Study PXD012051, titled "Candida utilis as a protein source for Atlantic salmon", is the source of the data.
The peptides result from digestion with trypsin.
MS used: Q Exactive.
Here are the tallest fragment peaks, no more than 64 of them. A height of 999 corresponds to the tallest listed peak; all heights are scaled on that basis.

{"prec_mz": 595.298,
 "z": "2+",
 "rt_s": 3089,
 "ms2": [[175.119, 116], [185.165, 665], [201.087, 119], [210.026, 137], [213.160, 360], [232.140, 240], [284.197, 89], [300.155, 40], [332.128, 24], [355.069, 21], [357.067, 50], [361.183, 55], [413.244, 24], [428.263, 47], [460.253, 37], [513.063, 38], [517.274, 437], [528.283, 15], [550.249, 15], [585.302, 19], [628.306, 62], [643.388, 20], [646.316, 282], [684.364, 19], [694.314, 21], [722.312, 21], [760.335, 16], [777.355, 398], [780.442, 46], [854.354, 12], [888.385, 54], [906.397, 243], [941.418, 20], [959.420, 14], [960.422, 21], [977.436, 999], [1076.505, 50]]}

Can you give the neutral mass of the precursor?
Evaluating 2 × (m/z − 1.00728) gives 1188.581 Da.

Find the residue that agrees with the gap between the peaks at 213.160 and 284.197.
They sit 71.037 apart, and that matches alanine (A) (residue mass 71.037).

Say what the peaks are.
y1 = 175.119; a2 = 185.165; internal AE = 201.087; b2 = 213.160; y2 = 232.140; b3 = 284.197; internal VAE = 300.155; internal AEM = 332.128; y3 = 361.183; b4 = 413.244; y4 = 460.253; y5 = 517.274; y6-H2O = 628.306; y6 = 646.316; y7-NH3 = 760.335; y7 = 777.355; y8-H2O = 888.385; y8 = 906.397; y9-H2O = 959.420; y9 = 977.436; y10 = 1076.505

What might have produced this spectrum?
LVAEMEGVEGR
Reliability: secure, 99%

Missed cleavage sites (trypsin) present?
No, none.

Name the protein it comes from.
Complement C4 (LOC106573398, A0ABM3EVL7), residues 103 to 113.

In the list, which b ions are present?
b2, b3 and b4.

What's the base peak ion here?
Assignment for m/z 977.436: y9, i.e. the last 9 residues (AEMEGVEGR), charge 1+.